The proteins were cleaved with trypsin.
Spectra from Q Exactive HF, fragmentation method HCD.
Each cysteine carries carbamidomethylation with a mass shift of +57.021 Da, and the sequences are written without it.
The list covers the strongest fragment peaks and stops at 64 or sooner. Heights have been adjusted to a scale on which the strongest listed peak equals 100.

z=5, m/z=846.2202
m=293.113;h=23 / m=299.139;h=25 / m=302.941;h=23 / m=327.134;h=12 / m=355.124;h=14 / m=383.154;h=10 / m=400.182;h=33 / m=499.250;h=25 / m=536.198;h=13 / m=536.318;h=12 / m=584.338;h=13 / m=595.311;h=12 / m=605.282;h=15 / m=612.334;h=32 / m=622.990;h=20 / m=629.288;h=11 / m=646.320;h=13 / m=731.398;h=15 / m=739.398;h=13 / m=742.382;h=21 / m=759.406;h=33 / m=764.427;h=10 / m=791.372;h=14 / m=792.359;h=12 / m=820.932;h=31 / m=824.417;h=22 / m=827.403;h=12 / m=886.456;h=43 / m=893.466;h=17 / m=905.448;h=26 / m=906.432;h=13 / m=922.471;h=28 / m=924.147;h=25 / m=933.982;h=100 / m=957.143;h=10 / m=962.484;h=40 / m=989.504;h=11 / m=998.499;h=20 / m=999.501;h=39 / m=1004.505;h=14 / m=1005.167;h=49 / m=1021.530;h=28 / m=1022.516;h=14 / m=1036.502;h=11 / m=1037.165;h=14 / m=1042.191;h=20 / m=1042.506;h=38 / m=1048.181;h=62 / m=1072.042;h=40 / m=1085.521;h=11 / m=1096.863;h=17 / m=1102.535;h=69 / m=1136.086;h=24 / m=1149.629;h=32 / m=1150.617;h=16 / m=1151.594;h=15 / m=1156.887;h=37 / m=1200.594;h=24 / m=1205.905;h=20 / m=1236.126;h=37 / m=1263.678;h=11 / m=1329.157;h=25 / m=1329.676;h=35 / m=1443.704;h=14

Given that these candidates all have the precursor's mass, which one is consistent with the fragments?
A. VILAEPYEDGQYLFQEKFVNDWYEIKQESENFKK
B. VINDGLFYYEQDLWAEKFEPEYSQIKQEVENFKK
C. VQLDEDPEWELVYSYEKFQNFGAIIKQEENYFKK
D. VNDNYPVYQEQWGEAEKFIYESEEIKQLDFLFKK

Choice B (VINDGLFYYEQDLWAEKFEPEYSQIKQEVENFKK). Matched fragment ions of the b and y series: 2 for A, 29 for B, 2 for C and 0 for D.

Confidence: 0.99
Interpreted peaks: 293.113 int YE, 299.139 int YY-CO, 327.134 int YY, 400.182 int INDG, 499.250 b5, 536.198 int YEQD, 536.318 y4, 584.338 a6, 595.311 b6-NH3, 612.334 b6, 622.990 y15 3+, 739.398 y12 2+, 742.382 b7-NH3, 759.406 b7, 764.427 y6, 820.932 y13 2+, 824.417 y20 3+, 886.456 y21 3+, 893.466 y7, 905.448 b8-NH3, 922.471 b8, 924.147 y22 3+, 933.982 y15 2+, 962.484 y23 3+, 989.504 y16-H2O 2+, 998.499 y16 2+, 1004.505 y8-NH3, 1005.167 y24 3+, 1021.530 y8, 1048.181 y25 3+, 1072.042 y17 2+, 1085.521 b9, 1102.535 y26 3+, 1136.086 y18 2+, 1149.629 y9, 1156.887 y27 3+, 1200.594 y19 2+, 1205.905 y28 3+, 1236.126 y20 2+, 1329.157 y21 2+